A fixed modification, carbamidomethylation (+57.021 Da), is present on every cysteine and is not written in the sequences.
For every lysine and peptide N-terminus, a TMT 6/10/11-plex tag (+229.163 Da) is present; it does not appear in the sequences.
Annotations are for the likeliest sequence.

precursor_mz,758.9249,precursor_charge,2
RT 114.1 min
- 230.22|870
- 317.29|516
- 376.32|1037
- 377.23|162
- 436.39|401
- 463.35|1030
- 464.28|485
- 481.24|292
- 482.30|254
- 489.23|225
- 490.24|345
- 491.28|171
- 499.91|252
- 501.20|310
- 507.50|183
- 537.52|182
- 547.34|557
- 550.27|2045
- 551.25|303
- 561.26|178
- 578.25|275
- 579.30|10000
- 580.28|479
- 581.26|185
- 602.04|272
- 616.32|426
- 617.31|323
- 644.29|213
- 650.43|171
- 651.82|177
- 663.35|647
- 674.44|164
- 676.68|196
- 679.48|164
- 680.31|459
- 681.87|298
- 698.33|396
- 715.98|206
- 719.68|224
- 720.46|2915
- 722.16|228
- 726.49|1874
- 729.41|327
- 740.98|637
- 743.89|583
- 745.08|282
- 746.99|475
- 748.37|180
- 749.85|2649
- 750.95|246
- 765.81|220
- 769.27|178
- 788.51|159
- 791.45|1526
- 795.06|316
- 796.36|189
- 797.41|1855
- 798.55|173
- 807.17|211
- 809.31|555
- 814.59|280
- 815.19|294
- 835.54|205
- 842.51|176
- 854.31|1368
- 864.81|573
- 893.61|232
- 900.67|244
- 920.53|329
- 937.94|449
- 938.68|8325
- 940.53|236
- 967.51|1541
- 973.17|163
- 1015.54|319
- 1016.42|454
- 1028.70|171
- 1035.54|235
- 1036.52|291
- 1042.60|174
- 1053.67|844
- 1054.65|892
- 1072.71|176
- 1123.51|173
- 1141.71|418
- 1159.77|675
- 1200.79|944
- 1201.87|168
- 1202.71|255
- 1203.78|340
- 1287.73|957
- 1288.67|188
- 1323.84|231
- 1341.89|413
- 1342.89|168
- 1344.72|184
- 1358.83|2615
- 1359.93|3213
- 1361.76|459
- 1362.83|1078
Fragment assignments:
  376.32 y1 +K
  463.35 y2 +S
  550.27 y3 +S
  663.35 y4 +L
  720.46 y5 +G
  791.45 y6 +A
  938.68 y7 +F
  1053.67 y8 +D
  1200.79 y9 +F
  317.29 b1 +S
  579.30 b3 +FD
  726.49 b4 +F
  797.41 b5 +A
  854.31 b6 +G
  967.51 b7 +L
  1054.65 b8 +S
  1141.71 b9 +S
  920.53 y7-H2O
  1035.54 y8-H2O
  436.39 a2
  698.33 a4
  749.85 prec-H2O++
  377.23 y1 13C
  580.28 b3 13C
  798.55 b5 13C
  1201.87 y9 13C
Best candidate: SFDFAGLSSK
Confidence in the match: 99%
Competing matches: none found
Mods: only the fixed ones
Formula: C64[13C]8H111N13[15N]2O20
Mass error: +0.9 ppm
Share of listed intensity explained: 60%
Protein: Myosin-2 heavy chain (PAPYR_185, A0ABQ8UV24)
Taxon: Paratrimastix pyriformis
Observed mass: 1515.835 Da

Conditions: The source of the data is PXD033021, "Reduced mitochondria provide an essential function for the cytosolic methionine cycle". The biological material was derived from Paratrimastix pyriformis. Recorded for this sample: material: cells; tmt channels: differential centrifugation subcellular fractions (LOPIT). Cleaved with trypsin. Instrument: Orbitrap Fusion (fragmentation by CID). Fragment tolerance: 0.5 m/z.